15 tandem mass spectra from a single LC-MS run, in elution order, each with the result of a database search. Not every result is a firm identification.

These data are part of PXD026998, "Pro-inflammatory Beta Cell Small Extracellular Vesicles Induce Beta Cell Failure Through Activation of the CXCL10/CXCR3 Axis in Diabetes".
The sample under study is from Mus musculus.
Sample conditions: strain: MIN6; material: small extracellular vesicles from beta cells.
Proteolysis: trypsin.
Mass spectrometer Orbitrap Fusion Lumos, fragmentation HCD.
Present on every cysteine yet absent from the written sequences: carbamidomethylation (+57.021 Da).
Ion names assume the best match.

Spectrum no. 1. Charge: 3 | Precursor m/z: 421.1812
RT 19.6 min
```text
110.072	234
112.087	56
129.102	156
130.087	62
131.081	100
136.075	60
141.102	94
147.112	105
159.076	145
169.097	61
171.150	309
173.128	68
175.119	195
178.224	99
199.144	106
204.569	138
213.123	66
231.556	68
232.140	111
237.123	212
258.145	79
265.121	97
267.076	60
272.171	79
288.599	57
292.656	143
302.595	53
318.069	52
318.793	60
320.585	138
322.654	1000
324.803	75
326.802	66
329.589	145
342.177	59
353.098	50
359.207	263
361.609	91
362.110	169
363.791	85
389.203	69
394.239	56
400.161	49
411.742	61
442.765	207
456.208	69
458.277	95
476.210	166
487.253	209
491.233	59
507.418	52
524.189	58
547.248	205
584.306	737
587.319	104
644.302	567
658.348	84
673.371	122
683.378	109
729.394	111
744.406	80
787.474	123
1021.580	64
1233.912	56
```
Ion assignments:
ion	m/z
y1 +R	175.119
y3 +PS	359.207
y4 +V	458.277
y5 +E	587.319
y6 +A	658.348
y7 +A	729.394
b3++ +HRD(fe)	231.556
b4++ +A	267.076
b5++ +A	302.595
y3-NH3	342.177
H immonium	110.072
R-NH3 immonium	112.087
Best match: HRDAAAEVPSR plus an iron(III) ion in place of three protons (+52.911 Da), site not determined (good)
Protein's organism: Mus musculus

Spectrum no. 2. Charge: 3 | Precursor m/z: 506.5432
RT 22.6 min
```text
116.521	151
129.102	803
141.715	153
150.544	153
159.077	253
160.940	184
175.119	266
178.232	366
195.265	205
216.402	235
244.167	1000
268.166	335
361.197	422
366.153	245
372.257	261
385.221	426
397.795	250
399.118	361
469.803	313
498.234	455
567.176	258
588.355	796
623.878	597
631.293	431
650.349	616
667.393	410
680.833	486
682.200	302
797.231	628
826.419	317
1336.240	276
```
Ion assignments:
ion	m/z
y2 +PK	244.167
y3 +K	372.257
y4++ +Y	268.166
y5 +D	650.349
y6++ +A	361.197
b3 +LRD	385.221
b4 +E(fe)	567.176
b5 +D	682.200
b6 +D	797.231
b6++	399.118
y1-H2O	129.102
Best match: LRDEDDADYKPK and an iron(III) ion in place of three protons (+52.911 Da), position not fixed by the fragments (good)
Protein's organism: Mus musculus

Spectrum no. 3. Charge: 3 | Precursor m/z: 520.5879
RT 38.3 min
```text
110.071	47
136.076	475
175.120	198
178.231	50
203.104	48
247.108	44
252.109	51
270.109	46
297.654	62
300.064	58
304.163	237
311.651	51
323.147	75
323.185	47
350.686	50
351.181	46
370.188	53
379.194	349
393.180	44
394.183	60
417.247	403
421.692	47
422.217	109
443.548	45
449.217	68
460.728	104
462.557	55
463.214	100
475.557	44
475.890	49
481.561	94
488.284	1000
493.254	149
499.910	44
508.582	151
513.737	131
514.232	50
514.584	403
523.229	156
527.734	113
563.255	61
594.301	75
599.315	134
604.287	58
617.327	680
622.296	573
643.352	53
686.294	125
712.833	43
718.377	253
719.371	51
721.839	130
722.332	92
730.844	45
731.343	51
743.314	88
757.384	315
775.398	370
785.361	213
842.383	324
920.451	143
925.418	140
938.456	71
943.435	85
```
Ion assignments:
ion	m/z
y1 +R	175.120
y2 +E	304.163
y3 +L	417.247
y4 +A	488.284
y5 +E	617.327
y6 +T	718.377
y7 +G	775.398
y8 +Y	938.456
y14++	730.844
b4	351.181
b5 +A	422.217
b6 +A	493.254
b7 +E	622.296
b7++	311.651
b8 +Y	785.361
b8++	393.180
b9 +G	842.383
b9++	421.692
b10 +T	943.435
y5-H2O	599.315
y6-H2O++	350.686
y7-H2O	757.384
y7-H2O++	379.194
y8-H2O	920.451
y8-H2O++	460.728
y14-H2O++	721.839
y14-NH3++	722.332
b7-H2O	604.287
b10-H2O	925.418
b10-H2O++	463.214
b11-H2O++	527.734
b12-H2O++	563.255
a4	323.185
a7	594.301
p-H2O+++	514.584
internal GGH	252.109
internal GGHA	323.147
H immonium	110.071
Y immonium	136.076
y14++ isotope	731.343
Best match: VGGHAAEYGTEALER (fair)

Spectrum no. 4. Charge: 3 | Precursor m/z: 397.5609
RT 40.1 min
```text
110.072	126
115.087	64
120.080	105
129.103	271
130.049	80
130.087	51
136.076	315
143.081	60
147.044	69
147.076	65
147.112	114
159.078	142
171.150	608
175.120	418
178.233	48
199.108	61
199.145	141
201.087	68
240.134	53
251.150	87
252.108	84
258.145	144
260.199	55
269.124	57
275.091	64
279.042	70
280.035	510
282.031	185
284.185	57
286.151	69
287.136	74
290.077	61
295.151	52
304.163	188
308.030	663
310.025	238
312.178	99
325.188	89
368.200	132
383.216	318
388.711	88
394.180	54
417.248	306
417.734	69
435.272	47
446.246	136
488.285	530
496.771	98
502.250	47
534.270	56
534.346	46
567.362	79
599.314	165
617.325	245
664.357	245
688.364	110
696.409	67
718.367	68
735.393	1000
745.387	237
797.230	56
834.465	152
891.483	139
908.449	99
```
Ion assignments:
ion	m/z
y1 +R	175.120
y2 +H	312.178
y3 +A	383.216
y6 +N(-nh3)AL	664.357
y7 +A	735.393
y7++	368.200
y8 +V	834.465
y8++	417.734
y9 +G	891.483
y9++	446.246
y10++ +T	496.771
b2 +VV	199.145
y2-NH3	295.151
y7-NH3	718.367
a2	171.150
internal VTG-H2O	240.134
internal VTG	258.145
H immonium	110.072
Best match: VVTGVAN(-nh3)ALAHR (fair)

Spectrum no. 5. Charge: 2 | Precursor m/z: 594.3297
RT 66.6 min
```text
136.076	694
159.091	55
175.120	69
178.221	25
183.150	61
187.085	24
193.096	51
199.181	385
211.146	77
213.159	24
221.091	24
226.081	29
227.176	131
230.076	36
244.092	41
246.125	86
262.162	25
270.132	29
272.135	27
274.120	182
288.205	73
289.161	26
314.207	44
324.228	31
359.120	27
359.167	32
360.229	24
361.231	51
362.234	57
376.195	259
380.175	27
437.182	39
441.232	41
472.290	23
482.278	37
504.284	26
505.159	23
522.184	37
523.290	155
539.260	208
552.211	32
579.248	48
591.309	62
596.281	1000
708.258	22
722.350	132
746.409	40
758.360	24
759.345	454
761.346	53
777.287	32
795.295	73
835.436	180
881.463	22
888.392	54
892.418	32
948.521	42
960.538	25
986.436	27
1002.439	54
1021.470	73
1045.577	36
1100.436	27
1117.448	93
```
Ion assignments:
ion	m/z
y1 +R	175.120
y2 +L	288.205
y4 +TD	504.284
y5 +S	591.309
y6 +M	722.350
y7 +L	835.436
y8 +L	948.521
y9 +P	1045.577
y9++	523.290
Best match: AAPLLMSTDLR (good)
Elemental formula: C51H90N14O16S
Theoretical neutral mass: 1186.6380 Da
Precursor mass error: +5.8 ppm
Protein's organism: Mus musculus

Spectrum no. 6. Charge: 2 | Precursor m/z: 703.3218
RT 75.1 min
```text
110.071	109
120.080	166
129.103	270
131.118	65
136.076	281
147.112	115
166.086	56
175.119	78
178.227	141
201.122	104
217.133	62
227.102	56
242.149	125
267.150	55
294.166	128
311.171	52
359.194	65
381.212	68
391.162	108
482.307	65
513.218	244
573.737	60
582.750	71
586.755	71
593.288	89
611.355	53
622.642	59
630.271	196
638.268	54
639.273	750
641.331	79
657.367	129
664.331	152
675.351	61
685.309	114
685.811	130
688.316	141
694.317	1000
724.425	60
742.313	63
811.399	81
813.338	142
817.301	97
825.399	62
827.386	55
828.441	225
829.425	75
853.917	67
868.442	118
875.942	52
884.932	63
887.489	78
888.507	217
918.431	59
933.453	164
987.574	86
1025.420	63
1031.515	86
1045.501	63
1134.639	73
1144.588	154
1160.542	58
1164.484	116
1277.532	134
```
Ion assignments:
ion	m/z
y1 +K	147.112
y3 +FS	381.212
y5 +PD	593.288
y6 +A	664.331
y7 +D(ca)	817.301
y10 +SLF	1164.484
y10++	582.750
b2 +LQ	242.149
b6	742.313
b7 +A	813.338
b9 +PD	1025.420
y1-H2O	129.103
y10-H2O++	573.737
y11-NH3++	638.268
b3-H2O	311.171
p-H2O++	694.317
F immonium	120.080
Best match: LQSLFDAPDFSK with a calcium ion in place of two protons (+37.947 Da); the site is not settled (good)
Protein's organism: Bos taurus

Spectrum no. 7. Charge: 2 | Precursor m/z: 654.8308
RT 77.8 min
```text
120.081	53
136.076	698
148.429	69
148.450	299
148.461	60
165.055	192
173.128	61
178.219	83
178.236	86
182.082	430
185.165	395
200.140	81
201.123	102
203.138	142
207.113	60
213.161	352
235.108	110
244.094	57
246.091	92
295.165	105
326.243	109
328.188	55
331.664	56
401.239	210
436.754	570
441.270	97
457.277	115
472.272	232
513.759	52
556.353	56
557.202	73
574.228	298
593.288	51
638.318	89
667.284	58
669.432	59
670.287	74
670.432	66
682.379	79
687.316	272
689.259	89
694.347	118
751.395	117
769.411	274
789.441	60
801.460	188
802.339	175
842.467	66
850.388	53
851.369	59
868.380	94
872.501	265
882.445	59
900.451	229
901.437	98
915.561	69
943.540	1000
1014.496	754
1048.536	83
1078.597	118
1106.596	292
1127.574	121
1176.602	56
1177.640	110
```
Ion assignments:
ion	m/z
y1 +Y	182.082
y2 +I	295.165
y8	868.380
b2 +IV	213.161
b3 +L	326.243
b4 +D	441.270
b7 +PSG	682.379
b8 +S	769.411
b9 +M	900.451
b10 +N	1014.496
b11 +I	1127.574
y6-NH3	667.284
y8-H2O	850.388
y8-NH3	851.369
b8-H2O	751.395
b9-H2O	882.445
a2	185.165
internal VLD	328.188
internal PSGSMN	574.228
Y immonium	136.076
Best match: IVLDPSGSMNIY (firm)
Elemental formula: C58H93N13O19S
Theoretical neutral mass: 1307.6431 Da
Precursor mass error: +3.0 ppm

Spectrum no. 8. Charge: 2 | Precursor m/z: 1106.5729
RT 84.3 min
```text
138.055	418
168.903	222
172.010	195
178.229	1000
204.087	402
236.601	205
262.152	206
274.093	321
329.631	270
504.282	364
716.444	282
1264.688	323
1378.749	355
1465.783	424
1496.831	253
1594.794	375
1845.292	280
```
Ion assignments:
ion	m/z
y2 +SR	262.152
y4 +EI	504.282
y6 +LV	716.444
y11	1264.688
y12 +N	1378.749
y13 +S	1465.783
y14 +E	1594.794
Best match: LATFNAESNGSYLQLVEISR (good)
Elemental formula: C97H154N26O33
Theoretical neutral mass: 2211.1172 Da
Precursor mass error: +6.4 ppm
Protein's organism: Bos taurus

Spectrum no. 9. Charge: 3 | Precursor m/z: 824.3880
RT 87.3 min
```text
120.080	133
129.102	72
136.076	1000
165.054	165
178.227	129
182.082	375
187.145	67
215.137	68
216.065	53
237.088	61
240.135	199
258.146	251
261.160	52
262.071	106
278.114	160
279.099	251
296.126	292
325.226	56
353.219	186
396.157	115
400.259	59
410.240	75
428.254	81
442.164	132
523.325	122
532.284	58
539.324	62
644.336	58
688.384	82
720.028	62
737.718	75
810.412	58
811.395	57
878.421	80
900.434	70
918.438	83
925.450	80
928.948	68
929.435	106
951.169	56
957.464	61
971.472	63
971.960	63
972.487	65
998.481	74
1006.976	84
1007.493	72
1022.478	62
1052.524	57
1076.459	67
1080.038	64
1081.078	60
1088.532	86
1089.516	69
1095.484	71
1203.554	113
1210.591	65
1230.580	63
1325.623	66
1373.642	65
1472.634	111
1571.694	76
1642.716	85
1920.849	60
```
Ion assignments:
ion	m/z
y1 +Y	182.082
y2 +N	296.126
b3 +GVT	258.146
b5 +IG	428.254
b7 +IM(ox)	688.384
b9 +DD	918.438
b11 +GI	1088.532
b12 +D	1203.554
b18++	971.472
b19++ +A	1006.976
y2-H2O	278.114
y2-NH3	279.099
y3-NH3	442.164
b3-H2O	240.135
b4-H2O	353.219
b5-H2O	410.240
b6-H2O	523.325
a2	129.102
a5	400.259
Y immonium	136.076
Best match: GVTIGIM(ox)DDGIDYLHPDLAYNY (good)
Elemental formula: C111H163N25O37S
Theoretical neutral mass: 2470.1362 Da
Precursor mass error: +2.4 ppm
Protein's organism: Mus musculus

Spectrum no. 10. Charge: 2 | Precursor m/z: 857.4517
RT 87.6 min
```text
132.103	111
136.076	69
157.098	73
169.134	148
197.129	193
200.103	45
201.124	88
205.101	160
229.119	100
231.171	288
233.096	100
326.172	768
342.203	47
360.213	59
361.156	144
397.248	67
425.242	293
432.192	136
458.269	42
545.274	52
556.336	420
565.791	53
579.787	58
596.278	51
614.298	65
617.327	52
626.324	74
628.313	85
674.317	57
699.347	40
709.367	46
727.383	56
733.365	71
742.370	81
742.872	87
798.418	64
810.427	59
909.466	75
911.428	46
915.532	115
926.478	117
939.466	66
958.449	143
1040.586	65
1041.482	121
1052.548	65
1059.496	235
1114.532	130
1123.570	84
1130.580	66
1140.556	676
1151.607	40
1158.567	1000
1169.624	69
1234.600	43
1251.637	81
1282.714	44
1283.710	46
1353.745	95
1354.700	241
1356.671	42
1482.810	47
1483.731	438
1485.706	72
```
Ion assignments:
ion	m/z
y1 +L	132.103
y2 +V	231.171
y3 +E	360.213
y5 +PV	556.336
y9	1040.586
y10 +E	1169.624
y11 +L	1282.714
y12 +A	1353.745
b2 +TM	233.096
b3 +Q	361.156
b4 +A	432.192
b5 +L	545.274
b6 +E	674.317
b8 +FH	958.449
b9 +T	1059.496
b10 +V	1158.567
b10++	579.787
b11++ +P	628.313
b13 +VE	1483.731
b13++	742.370
y3-H2O	342.203
y10-H2O	1151.607
y14-NH3++	798.418
b9-H2O	1041.482
b10-H2O	1140.556
b13-H2O++	733.365
a2	205.101
internal VP-CO	169.134
internal VP	197.129
internal QA	200.103
internal TV	201.124
internal VE	229.119
internal PVE	326.172
internal TVPV	397.248
internal VPVE	425.242
b13++ isotope	742.872
y11 isotope	1283.710
Best match: TMQALEFHTVPVEVL (firm)
Elemental formula: C78H124N18O23S
Theoretical neutral mass: 1712.8807 Da
Precursor mass error: +4.7 ppm
Protein's organism: Mus musculus

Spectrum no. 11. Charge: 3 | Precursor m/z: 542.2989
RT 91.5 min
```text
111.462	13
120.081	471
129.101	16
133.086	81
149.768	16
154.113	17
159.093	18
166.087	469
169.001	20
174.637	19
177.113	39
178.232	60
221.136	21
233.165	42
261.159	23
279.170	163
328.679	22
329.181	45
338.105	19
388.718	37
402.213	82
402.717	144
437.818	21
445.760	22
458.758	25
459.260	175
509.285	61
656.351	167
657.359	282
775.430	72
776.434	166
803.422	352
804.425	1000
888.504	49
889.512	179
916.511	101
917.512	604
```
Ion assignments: none
Best match: no peptide assigned

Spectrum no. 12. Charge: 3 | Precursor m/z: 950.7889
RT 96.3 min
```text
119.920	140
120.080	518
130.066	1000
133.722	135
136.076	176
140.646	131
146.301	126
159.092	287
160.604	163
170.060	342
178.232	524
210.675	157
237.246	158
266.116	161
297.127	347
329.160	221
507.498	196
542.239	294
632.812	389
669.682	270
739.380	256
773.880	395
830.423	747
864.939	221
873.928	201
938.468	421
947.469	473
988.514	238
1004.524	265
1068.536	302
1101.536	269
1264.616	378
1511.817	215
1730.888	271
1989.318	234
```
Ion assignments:
ion	m/z
y2 +FM	297.127
b8	988.514
b10 +FE	1264.616
b10++	632.812
b13++ +PQG	773.880
b14++ +I	830.423
b15++ +S	873.928
b16++ +F	947.469
b18++ +LE	1068.536
b15-H2O++	864.939
b16-H2O++	938.468
F immonium	120.080
Best match: HLQMDIHIFEPQGISFLETESTFM (good)
Elemental formula: C129H192N30O39S2
Theoretical neutral mass: 2849.3404 Da
Precursor mass error: +1.6 ppm
Protein's organism: Bos taurus

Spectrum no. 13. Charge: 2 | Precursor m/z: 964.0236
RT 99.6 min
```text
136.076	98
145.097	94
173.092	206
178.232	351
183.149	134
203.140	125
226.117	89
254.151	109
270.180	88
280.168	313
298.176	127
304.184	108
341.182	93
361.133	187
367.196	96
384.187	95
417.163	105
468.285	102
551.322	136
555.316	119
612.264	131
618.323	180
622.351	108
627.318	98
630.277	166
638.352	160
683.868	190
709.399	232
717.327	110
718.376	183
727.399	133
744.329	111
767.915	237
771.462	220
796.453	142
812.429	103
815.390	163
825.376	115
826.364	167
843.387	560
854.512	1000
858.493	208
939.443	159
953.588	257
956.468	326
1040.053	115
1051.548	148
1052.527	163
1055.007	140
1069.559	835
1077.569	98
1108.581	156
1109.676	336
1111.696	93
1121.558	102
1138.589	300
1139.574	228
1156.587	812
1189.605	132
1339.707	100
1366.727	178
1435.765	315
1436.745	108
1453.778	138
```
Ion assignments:
ion	m/z
y2 +AL	203.140
y3 +T	304.184
y8	771.462
y9 +S	858.493
b4	361.133
b7 +PTA	630.277
b8 +N	744.329
b9 +V	843.387
b10 +L	956.468
b11 +L	1069.559
b12 +S	1156.587
b14 +PL	1366.727
b15 +S	1453.778
b7-H2O	612.264
b9-H2O	825.376
b9-NH3	826.364
b10-NH3	939.443
b11-H2O	1051.548
b11-NH3	1052.527
b12-H2O	1138.589
b12-NH3	1139.574
b15-H2O	1435.765
b15-NH3	1436.745
a9	815.390
internal TA-CO	145.097
internal TA	173.092
internal LSP-H2O	280.168
internal LSP	298.176
internal PTAN	384.187
internal PLSVA	468.285
Best match: SGESPTANVLLSPLSVATAL (firm)
Elemental formula: C84H143N21O30
Theoretical neutral mass: 1926.0310 Da
Precursor mass error: +0.9 ppm
Protein's organism: Bos taurus

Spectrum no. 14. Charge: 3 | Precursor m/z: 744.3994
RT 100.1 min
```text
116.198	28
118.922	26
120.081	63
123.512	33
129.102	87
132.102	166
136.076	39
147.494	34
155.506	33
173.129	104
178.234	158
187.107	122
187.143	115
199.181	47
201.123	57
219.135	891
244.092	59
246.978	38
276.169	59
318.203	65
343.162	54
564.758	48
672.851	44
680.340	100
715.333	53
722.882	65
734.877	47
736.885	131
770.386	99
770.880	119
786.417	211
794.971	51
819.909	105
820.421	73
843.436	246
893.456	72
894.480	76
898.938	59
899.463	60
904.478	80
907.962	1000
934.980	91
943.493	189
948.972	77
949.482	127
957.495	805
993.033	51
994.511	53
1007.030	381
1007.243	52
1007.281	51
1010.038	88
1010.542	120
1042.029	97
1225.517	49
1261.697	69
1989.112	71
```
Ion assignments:
ion	m/z
y1 +L	132.102
y2 +S	219.135
y3 +V	318.203
b2 +KF	276.169
b12++	680.340
b13++ +L	736.885
b14++ +V	786.417
b15++ +N	843.436
b16++ +E	907.962
b17++ +V	957.495
b18++ +V	1007.030
y2-H2O	201.123
b17-NH3++	948.972
b19-NH3++	1042.029
internal VS	187.107
internal NE	244.092
internal VNE	343.162
F immonium	120.081
b17-NH3++ isotope	949.482
Best match: KFPSGTFEQISHLVNEVVSL (good)
Elemental formula: C102H159N25O31
Theoretical neutral mass: 2230.1634 Da
Precursor mass error: +5.8 ppm
Protein's organism: Bos taurus

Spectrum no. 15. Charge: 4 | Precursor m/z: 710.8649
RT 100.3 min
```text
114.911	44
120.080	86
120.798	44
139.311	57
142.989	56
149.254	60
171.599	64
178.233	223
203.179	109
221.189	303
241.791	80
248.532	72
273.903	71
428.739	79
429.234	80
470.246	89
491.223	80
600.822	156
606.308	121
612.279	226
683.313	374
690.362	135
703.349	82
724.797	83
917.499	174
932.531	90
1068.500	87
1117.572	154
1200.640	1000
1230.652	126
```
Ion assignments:
ion	m/z
y5	690.362
y7 +NL	917.499
y9 +EA	1117.572
y10 +L	1230.652
b7	612.279
b8 +A	683.313
F immonium	120.080
Best match: HSGTSAAAPEAAGVFALALEANLDLTWR picked at isotope +1 (tentative)